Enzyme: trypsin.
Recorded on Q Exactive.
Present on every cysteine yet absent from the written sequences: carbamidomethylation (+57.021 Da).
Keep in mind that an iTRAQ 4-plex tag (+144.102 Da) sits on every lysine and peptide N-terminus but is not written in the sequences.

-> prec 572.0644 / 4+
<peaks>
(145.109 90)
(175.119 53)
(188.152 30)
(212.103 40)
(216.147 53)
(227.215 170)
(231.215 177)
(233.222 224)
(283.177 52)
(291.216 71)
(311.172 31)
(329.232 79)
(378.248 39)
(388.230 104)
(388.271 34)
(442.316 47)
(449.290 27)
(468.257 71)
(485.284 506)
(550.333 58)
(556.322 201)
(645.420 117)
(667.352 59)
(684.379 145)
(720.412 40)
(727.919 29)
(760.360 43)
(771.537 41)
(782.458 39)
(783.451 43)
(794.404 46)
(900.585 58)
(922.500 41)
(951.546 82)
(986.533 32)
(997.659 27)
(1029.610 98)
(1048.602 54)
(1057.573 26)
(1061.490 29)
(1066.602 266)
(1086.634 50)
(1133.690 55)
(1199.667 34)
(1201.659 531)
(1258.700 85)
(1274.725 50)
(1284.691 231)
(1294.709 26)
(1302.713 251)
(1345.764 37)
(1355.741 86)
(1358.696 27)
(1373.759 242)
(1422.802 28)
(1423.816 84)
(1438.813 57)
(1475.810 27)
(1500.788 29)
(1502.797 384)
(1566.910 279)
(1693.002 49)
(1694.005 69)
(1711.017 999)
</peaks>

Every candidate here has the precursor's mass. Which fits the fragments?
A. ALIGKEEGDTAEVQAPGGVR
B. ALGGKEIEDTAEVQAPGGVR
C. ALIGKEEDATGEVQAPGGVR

Option: A; peptide: ALIGKEEGDTAEVQAPGGVR. b and y ions with a match: 17 for A, 13 for B and 14 for C.

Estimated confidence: 0.99
Explained peaks: 145.109: cleaved tag, 175.119: y1, 188.152: a1, 212.103: int PGG, 216.147: b1, 311.172: int PGGV, 329.232: b2, 388.230: y4, 442.316: b3, 468.257: y5-NH3, 485.284: y5, 556.322: y6, 667.352: y7-NH3, 684.379: y7, 771.537: b5, 783.451: y8, 900.585: b6, 1029.610: b7, 1086.634: b8, 1201.659: b9, 1274.725: a10, 1284.691: b10-H2O, 1302.713: b10, 1345.764: a11, 1355.741: b11-H2O, 1373.759: b11, 1502.797: b12